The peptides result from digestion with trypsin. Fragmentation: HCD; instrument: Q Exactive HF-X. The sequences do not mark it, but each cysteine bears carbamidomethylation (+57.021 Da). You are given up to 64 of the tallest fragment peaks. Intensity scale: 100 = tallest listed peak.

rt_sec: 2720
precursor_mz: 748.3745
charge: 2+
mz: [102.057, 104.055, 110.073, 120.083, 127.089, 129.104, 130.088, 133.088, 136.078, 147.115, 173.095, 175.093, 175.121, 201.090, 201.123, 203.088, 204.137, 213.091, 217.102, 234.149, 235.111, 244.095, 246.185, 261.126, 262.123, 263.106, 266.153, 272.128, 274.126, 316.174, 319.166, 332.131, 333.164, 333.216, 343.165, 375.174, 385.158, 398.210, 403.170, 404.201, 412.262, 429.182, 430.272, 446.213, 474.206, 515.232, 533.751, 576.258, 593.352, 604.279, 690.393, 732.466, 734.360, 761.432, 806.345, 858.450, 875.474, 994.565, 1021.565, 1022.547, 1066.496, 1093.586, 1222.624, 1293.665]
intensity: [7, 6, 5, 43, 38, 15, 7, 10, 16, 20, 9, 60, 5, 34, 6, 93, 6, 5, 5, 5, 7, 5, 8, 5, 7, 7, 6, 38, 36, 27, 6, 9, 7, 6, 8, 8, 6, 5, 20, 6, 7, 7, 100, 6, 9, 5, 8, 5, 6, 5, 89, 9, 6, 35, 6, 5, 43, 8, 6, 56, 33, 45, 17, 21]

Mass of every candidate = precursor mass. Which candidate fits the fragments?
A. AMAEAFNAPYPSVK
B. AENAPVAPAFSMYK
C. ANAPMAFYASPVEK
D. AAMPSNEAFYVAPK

A
Series b and y, matched ions: 15 for A, 2 for B, 1 for C and 3 for D.

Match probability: 99%
Matched peaks: {"147.115": "y1", "246.185": "y2", "333.216": "y3", "430.272": "y4", "690.393": "y6", "761.432": "y7", "875.474": "y8", "1022.547": "y9", "1093.586": "y10", "1222.624": "y11", "1293.665": "y12", "203.088": "b2", "274.126": "b3", "403.170": "b4", "474.206": "b5", "129.104": "y1-18", "130.088": "y1-17", "412.262": "y4-18", "858.450": "y8-17", "385.158": "b4-18", "175.093": "a2", "375.174": "a4", "446.213": "a5", "173.095": "internal AE-28", "201.090": "internal AE", "261.126": "internal PY", "262.123": "internal FN", "272.128": "internal AEA", "332.131": "internal MAE", "404.201": "internal AFNA", "102.057": "imm. E", "104.055": "imm. M", "120.083": "imm. F", "136.078": "imm. Y"}